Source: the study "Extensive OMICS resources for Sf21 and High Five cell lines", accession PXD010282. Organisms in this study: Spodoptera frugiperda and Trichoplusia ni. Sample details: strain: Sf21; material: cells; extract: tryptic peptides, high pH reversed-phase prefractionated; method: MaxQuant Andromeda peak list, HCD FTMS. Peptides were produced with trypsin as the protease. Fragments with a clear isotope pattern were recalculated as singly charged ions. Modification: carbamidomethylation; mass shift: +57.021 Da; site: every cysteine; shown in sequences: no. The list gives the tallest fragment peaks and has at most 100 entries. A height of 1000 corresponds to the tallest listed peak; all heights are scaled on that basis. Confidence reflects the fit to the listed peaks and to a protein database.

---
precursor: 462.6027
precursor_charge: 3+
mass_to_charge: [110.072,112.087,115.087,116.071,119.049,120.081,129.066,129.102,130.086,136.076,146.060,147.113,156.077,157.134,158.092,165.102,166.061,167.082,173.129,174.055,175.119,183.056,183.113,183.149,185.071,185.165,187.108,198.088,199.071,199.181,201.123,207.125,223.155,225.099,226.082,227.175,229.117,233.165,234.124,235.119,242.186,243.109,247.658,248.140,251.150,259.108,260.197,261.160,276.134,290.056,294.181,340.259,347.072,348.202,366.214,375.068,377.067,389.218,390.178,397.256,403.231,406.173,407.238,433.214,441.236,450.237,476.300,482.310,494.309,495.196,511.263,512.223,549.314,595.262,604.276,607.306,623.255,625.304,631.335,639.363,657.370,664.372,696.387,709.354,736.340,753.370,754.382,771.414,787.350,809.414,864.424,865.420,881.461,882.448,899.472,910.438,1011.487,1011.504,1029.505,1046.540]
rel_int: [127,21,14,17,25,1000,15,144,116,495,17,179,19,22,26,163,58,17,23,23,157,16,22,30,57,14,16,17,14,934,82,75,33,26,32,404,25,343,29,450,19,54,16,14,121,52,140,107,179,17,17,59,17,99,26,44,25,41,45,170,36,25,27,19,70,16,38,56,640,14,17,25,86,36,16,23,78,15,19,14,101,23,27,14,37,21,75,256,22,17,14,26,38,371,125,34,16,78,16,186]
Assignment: ILLFQNYPHLK
Confidence: high
Runners-up: none
Intensity explained: 78%
Cleavages seen: 9 of 10
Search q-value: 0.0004
Measured neutral mass: 1384.786 Da
Termini: one end was not made by the enzyme
Residues whose order the peaks leave open: none
Annotated peaks: {"H immonium": 110.07, "F immonium": 120.08, "y(1)-H2O": 129.10, "y(1)-NH3": 130.09, "Y immonium": 136.08, "y(1)": 147.11, "a(2)": 199.18, "int. PH-CO": 207.13, "int. HL-CO": 223.16, "b(2)": 227.18, "int. LF-CO": 233.17, "int. PH": 235.12, "y(2)-H2O": 242.19, "int. QN": 243.11, "y(4)(2+)": 247.66, "int. FQ-CO": 248.14, "int. HL": 251.15, "y(2)": 260.20, "int. LF": 261.16, "int. FQ": 276.13, "b(3)": 340.26, "int. PHL": 348.20, "int. LFQ": 389.22, "int. FQN": 390.18, "y(3)": 397.26, "int. QNY": 406.17, "y(7)(2+)": 450.24, "y(4)-H2O": 476.30, "y(4)": 494.31, "int. YPHL": 511.26, "int. NYPH": 512.22, "y(5)": 657.37, "y(6)-NH3": 754.38, "y(6)": 771.41, "y(7)-NH3": 882.45, "y(7)": 899.47, "y(8)-NH3": 1029.51, "y(8)": 1046.54}